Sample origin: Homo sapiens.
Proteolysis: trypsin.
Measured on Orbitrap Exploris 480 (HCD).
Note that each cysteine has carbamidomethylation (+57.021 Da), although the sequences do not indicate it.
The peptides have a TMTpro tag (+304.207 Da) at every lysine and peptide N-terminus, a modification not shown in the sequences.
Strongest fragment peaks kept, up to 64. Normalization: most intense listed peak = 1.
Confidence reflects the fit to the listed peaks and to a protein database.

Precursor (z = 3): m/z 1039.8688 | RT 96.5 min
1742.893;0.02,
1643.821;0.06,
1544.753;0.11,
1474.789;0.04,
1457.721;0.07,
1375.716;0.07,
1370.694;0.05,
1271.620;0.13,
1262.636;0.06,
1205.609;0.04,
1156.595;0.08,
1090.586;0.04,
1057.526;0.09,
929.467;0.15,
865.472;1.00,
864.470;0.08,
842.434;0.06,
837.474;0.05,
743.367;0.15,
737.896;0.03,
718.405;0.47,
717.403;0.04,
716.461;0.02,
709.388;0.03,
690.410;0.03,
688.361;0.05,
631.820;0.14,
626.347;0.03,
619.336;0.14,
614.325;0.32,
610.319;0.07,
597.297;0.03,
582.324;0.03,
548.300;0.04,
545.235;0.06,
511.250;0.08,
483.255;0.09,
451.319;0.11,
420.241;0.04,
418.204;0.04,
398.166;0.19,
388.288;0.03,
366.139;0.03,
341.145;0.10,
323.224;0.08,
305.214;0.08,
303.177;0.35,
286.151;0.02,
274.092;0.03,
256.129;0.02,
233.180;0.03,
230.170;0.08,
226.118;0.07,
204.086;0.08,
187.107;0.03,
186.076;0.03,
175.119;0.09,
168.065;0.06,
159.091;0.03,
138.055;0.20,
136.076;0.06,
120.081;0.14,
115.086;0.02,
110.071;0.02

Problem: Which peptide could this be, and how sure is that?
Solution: DQAVFPQN[Deamidated]GLVVSSVDVQSVEPVDQR (very strong)

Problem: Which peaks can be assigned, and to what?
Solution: b(5) at 865.472, b(4) at 718.405, y(2) at 303.177, y(5) at 614.325, int(PQN[Deamidated]G) at 398.166, y(6) at 743.367, y(8) at 929.467, F immonium at 120.081, b(3) at 619.336, y(11) at 1271.620, y(14) at 1544.753, int(PQN[Deamidated]) at 341.145, y(1) at 175.119, y(9) at 1057.526, y(10) at 1156.595, int(PQN[Deamidated]GL) at 511.250, intact tag at 305.214, int(PQ) at 226.118, int(PQN[Deamidated]GLV) at 610.319, b(10) at 1375.716, y(13) at 1457.721, y(15) at 1643.821, b(9) at 1262.636, y(7) at 842.434, y(12) at 1370.694, a(5) at 837.474, b(7) at 1090.586, b(8) at 1205.609, b(1) at 420.241, b(11) at 1474.789, y(3) at 418.204, b(2) at 548.300, a(4) at 690.410, y(5)-NH3 at 597.297, int(VS) at 187.107, y(2)-NH3 at 286.151, y(16) at 1742.893

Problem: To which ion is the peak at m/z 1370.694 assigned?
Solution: The annotation at m/z 1370.694 is y(12), which stands for the last 12 residues (VDVQSVEPVDQR), charge 1+.

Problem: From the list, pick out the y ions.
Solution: y1, y2, y3, y5, y6, y7, y8, y9, y10, y11, y12, y13, y14, y15 and y16.

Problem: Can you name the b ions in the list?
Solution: b1, b2, b3, b4, b5, b7, b8, b9, b10 and b11.